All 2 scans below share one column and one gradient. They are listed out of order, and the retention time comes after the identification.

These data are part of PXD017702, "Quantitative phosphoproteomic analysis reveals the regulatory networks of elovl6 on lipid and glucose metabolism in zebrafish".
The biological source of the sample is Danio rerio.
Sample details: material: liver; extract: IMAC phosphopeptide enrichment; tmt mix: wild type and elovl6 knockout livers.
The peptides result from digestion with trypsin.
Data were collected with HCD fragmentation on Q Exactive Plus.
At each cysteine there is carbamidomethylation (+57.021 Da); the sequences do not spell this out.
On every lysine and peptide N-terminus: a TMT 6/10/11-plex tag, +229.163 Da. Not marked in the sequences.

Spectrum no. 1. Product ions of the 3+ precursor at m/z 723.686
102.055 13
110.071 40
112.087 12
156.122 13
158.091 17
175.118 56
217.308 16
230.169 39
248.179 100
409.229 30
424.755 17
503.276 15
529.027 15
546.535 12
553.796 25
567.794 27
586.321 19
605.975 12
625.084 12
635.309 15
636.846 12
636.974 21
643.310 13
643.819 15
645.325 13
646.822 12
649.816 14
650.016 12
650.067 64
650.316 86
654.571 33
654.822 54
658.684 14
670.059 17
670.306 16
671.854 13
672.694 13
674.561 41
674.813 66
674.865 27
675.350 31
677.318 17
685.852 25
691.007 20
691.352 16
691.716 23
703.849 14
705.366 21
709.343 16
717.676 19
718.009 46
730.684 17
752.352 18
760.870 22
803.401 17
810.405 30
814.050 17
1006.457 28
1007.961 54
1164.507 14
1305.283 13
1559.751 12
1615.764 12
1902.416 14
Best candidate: KCEEETGNNVQCSR
P(correct): 0.99
Peak annotations:
175.118 y(1)
718.009 precursor-17(3+)
230.169 whole tag
810.405 b(10)(2+)
567.794 b(5)(2+)
760.870 b(9)(2+)
717.676 precursor-18(3+)
752.352 b(9)-17(2+)
158.091 y(1)-17
503.276 b(4)(2+)
1164.507 y(10)
703.849 b(8)(2+)
102.055 imm. E
646.822 b(7)(2+)
112.087 imm. R-17
Elution time: 14.0 minutes

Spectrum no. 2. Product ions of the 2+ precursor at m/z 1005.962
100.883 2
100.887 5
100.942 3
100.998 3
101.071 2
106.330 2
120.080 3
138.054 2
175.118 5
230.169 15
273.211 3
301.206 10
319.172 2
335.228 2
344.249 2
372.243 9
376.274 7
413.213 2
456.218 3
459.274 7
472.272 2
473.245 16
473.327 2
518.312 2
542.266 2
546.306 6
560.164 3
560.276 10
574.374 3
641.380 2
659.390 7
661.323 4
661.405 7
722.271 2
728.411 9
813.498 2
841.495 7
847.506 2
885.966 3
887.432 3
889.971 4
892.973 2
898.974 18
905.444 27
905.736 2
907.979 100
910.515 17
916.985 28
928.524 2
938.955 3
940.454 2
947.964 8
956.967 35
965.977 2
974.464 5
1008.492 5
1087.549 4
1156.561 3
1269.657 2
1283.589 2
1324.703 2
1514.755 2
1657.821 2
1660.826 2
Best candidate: AASSLS[+79.9663]LS[+79.9663]PFTSPGGSR
P(correct): 0.99
Peak annotations:
956.967 precursor-98(2+)
905.444 y(9)
473.245 y(5)
230.169 whole tag
301.206 b(1)
560.276 y(6)
728.411 b(6)-98
372.243 b(2)
659.390 b(5)
841.495 b(7)-98
459.274 b(3)
546.306 b(4)
1008.492 b(8)-98
974.464 y(10)-98
175.118 y(1)
1087.549 y(11)-98
661.323 y(7)
273.211 a(1)
456.218 y(5)-17
120.080 imm. F
887.432 y(9)-18
518.312 a(4)
344.249 a(2)
641.380 b(5)-18
542.266 y(6)-18
319.172 y(3)
Elution time: 44.8 minutes